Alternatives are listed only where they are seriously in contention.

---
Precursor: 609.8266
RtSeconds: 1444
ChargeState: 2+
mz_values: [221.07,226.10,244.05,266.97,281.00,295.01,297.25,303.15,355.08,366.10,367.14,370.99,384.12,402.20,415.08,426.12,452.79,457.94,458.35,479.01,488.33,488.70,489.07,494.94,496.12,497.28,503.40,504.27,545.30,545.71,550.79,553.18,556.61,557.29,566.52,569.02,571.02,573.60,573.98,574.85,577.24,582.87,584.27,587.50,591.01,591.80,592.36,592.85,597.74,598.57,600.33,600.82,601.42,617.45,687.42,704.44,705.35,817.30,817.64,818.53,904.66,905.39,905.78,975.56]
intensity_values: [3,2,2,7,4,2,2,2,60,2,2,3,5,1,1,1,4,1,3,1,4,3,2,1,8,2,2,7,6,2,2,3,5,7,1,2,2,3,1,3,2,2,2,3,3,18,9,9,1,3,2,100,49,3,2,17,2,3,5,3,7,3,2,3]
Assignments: 600.82 precursor-H2O²⁺, 704.44 y6, 904.66 y8, 545.30 y10²⁺, 384.12 b4-H2O, 488.33 y9²⁺, 452.79 y8²⁺, 975.56 y9, 817.30 b8, 617.45 y5, 600.33 y5-NH3, 705.35 y6 M+1
Matches:
- ENASLSNTVKR (prob. 0.99)
Formula: C49H87N17O19 | Monoisotopic mass: 1217.6364 Da | Precursor mass error: +1.8 ppm | Matched intensity: 37% | Order taken from the database: S4-L5, N7-T8, V9-R11

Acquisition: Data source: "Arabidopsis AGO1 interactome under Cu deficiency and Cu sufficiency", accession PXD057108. The sample comes from Arabidopsis thaliana. Digestion: trypsin. These are CID spectra acquired on Orbitrap Fusion. Fragment m/z values are accurate only to about 0.5.